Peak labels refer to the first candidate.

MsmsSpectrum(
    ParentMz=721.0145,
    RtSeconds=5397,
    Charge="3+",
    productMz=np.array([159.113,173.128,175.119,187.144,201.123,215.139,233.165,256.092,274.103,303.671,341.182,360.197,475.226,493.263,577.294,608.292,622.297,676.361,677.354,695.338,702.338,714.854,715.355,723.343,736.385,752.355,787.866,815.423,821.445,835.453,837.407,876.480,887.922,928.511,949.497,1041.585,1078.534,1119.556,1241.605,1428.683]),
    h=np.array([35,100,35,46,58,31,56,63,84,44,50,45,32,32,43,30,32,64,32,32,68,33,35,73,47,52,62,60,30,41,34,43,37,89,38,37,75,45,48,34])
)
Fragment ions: 493.263 = y5, 608.292 = y6, 736.385 = y7, 835.453 = y8, 1078.534 = y10, 1241.605 = y11, 752.355 = y13^2+, 787.866 = y14^2+, 837.407 = y15^2+, 887.922 = y16^2+, 274.103 = b3, 256.092 = b3-H2O
Proposed peptide: GDTITVADFYNEVKN[+0.9840]STASK [0.98]
Molecular formula: C93H145N23O36; Calculated monoisotopic mass: 2160.0223 Da; Explained intensity: 31%; Source protein: Foldase protein PrsA (prsA, Q8CVC6); Location: 36-55; Neutral mass: 2160.022 Da; Stretches of unproven order: G1-T3, D8-F9, N11-E12, S16-K20

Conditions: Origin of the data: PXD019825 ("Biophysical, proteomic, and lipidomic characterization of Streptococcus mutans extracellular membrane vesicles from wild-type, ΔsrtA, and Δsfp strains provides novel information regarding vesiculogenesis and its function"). The sample comes from Streptococcus mutans serotype C. Experimental condition: material: cytoplasmic membrane; medium: Terleckyj defined medium; genotype: wild type. Digested with trypsin. Acquisition was done on Q Exactive HF.